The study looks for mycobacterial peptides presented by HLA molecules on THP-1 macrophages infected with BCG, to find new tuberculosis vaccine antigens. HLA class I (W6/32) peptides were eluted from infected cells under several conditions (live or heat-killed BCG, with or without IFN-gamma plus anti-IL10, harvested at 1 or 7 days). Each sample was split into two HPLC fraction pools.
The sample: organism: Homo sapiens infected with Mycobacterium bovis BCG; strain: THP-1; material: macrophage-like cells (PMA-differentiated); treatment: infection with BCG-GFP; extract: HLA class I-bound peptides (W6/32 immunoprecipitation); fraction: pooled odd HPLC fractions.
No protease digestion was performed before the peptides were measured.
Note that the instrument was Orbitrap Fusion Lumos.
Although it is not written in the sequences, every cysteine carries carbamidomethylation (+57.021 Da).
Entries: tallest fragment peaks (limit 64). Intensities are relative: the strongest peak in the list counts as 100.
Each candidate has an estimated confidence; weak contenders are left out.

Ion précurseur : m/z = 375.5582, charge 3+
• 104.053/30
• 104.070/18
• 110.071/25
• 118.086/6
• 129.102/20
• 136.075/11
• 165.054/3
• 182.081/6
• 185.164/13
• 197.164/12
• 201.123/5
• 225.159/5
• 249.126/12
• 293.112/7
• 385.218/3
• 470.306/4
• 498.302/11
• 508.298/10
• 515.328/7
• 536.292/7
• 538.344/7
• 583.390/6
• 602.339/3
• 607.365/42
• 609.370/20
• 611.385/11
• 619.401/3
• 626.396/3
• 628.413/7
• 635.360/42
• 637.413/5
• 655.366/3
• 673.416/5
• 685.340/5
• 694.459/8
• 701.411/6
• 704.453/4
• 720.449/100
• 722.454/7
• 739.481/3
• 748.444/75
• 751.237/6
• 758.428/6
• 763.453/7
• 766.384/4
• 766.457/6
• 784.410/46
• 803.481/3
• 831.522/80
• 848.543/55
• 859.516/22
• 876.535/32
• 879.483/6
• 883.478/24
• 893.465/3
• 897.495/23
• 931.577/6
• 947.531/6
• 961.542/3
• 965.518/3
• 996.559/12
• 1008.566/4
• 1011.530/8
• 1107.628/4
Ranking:
#1 KLVERLHMV - near certain
Theoretical neutral mass: 1123.6536 Da
Mass error: -0.7 ppm
Bonds covered: 8 of 8
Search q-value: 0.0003
Protein: SWI/SNF-related matrix-associated actin-dependent regulator of chromatin subfamily A member 5 (SMARCA5, O60264)
Protein positions: 379-387
Order taken from the database: none
Labelled peaks: 118.086 = y1, 249.126 = y2, 655.366 = y5, 784.410 = y6, 883.478 = y7, 996.559 = y8, 626.396 = b5, 739.481 = b6, 876.535 = b7, 225.159 = b2-NH3, 609.370 = b5-NH3, 722.454 = b6-NH3, 859.516 = b7-NH3, 848.543 = a7, 385.218 = VER internal, 498.302 = LVER internal, 536.292 = ERLH internal, 104.053 = Imm-M, 110.071 = Imm-H